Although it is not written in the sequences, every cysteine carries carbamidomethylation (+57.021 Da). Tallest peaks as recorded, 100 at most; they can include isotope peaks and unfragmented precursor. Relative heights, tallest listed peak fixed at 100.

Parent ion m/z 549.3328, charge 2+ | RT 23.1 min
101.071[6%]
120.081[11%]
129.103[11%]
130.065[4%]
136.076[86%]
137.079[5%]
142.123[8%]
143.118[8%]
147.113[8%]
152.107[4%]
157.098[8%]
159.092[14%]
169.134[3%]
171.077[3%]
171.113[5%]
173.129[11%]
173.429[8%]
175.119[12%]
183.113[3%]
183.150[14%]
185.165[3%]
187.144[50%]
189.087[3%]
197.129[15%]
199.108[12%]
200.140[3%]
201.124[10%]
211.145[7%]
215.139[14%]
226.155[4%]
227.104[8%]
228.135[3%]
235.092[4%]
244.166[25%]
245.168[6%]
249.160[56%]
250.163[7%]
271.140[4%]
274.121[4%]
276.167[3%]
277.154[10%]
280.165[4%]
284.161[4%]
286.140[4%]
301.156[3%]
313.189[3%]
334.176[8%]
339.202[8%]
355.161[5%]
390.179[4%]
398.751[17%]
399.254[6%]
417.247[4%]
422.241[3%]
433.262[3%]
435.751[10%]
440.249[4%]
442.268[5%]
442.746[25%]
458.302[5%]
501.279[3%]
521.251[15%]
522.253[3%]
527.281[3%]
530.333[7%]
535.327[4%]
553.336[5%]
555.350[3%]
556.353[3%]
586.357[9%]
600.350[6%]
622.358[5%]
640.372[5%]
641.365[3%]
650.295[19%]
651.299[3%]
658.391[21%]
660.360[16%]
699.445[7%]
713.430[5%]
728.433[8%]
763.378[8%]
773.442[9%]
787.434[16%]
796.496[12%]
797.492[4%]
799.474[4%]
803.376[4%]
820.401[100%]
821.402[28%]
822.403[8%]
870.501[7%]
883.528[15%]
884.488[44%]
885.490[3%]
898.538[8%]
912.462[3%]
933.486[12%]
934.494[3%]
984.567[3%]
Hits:
#1 LTSPLQTLPK 99%
PTMs: none; Calculated monoisotopic mass: 1096.6492 Da; Explained intensity: 24%
Matched peaks: 101.071 [imm(Q)] | 129.103 [y1-H2O] | 147.113 [y1] | 187.144 [a2] | 197.129 [b2-H2O] | 215.139 [b2] | 226.155 [y2-H2O] | 244.166 [y2] | 245.168 [y2 13C] | 284.161 [b3-H2O] | 286.140 [internal-TSP] | 339.202 [internal-PLQ] | 398.751 [y7 2+] | 399.254 [y7 2+ 13C] | 433.262 [y8-H2O 2+] | 440.249 [internal-PLQT] | 442.268 [y8 2+] | 458.302 [y4] | 553.336 [internal-PLQTL] | 586.357 [y5] | 622.358 [b6-H2O] | 640.372 [b6] | 699.445 [y6] | 796.496 [y7] | 883.528 [y8] | 984.567 [y9]

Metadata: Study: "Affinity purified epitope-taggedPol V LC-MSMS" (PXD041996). Sample organism: Arabidopsis thaliana. Recorded for this sample: strain: T87 cell line; material: cultured cells; genotype: stably expressing 3xFLAG-10xHis-NRPE1 and GFP; extract: anti-FLAG affinity purified Pol V complex; medium: JPL3 medium. For digestion, trypsin was used. Note that the data were acquired on Q Exactive with HCD fragmentation.